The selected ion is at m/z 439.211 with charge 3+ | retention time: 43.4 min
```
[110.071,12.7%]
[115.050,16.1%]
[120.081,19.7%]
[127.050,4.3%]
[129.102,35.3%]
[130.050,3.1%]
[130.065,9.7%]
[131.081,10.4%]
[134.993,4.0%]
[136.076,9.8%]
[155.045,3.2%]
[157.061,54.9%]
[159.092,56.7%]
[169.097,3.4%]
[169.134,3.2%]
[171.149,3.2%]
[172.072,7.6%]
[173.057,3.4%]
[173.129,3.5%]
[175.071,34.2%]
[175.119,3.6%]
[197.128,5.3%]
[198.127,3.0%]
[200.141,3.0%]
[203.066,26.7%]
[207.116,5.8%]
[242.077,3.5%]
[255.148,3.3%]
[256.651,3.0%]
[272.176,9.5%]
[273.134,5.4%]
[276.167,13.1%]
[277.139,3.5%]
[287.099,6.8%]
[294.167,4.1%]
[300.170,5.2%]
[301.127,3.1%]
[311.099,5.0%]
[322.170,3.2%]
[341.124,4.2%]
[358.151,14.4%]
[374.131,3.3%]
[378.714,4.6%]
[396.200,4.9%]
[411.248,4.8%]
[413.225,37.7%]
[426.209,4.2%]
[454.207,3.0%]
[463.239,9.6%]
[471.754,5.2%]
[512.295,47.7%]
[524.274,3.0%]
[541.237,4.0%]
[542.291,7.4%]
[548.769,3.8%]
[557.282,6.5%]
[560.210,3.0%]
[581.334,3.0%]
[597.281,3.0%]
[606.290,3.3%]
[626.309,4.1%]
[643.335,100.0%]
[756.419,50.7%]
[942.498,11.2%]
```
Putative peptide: SDGNWLMVHRT
Assignment confidence: 0.99
Formula: C56H86N18O17S; Bonds covered: 7 of 10; Protein match: Copine-3 (CPNE3, O75131); Protein positions: 170-180; Organism: Homo sapiens
What each peak is:
276.167: y2
413.225: y3
207.116: y3++
512.295: y4
256.651: y4++
643.335: y5
322.170: y5++
756.419: y6
378.714: y6++
942.498: y7
471.754: y7++
557.282: y9++
203.066: b2
374.131: b4
560.210: b5
396.200: y3-NH3
626.309: y5-NH3
463.239: y7-NH3++
548.769: y9-NH3++
606.290: y10-NH3++
242.077: b3-H2O
175.071: a2
172.072: internal GN
173.057: internal DG
272.176: internal WL-CO
273.134: internal NW-CO
287.099: internal DGN
294.167: internal HR
300.170: internal WL
301.127: internal NW
358.151: internal GNW
524.274: internal MVHR
110.071: immonium H
159.092: immonium W

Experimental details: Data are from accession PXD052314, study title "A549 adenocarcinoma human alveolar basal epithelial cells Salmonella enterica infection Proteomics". Species listed for the study: Escherichia coli and Homo sapiens. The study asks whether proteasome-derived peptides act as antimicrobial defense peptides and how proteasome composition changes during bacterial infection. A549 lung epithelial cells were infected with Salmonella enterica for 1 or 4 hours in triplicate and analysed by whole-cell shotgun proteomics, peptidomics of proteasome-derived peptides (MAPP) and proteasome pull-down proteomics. Experimental condition: strain: A549; material: cells. The spectra come from peptides that were not subjected to protease digestion. Instrument = Orbitrap Exploris 480; fragmentation = HCD.